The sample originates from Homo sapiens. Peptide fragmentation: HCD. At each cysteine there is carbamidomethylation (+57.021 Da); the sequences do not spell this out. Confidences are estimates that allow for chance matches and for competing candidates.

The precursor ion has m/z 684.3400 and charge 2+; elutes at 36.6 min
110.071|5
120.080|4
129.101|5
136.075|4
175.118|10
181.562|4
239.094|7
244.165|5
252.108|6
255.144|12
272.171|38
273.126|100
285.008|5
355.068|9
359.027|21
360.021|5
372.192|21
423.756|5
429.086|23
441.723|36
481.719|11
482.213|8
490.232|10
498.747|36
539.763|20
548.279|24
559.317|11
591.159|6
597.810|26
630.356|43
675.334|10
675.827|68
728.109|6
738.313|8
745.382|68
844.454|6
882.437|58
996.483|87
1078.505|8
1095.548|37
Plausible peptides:
1. (ac)-MVVNHDASSIPR: secure
Formula: C57H94N18O19S; Bonds covered: 9 of 11; Protein match: RNA cytosine C(5)-methyltransferase NSUN2 (NSUN2, Q08J23); Position in protein: 237-248; Organism: Homo sapiens; Neutral mass: 1366.665 Da
Annotated peaks:
imm H	110.071
y1	175.118
int NH	252.108
y2-NH3	255.144
y2	272.171
b2	273.126
b3	372.192
y8^2	441.723
y9-NH3^2	490.232
y9^2	498.747
y10^2	548.279
y5	559.317
y11^2	597.810
y6	630.356
precursor-H2O^2	675.334
precursor-NH3^2	675.827
b6	738.313
y7	745.382
y8	882.437
y9	996.483
b10-H2O	1078.505
y10	1095.548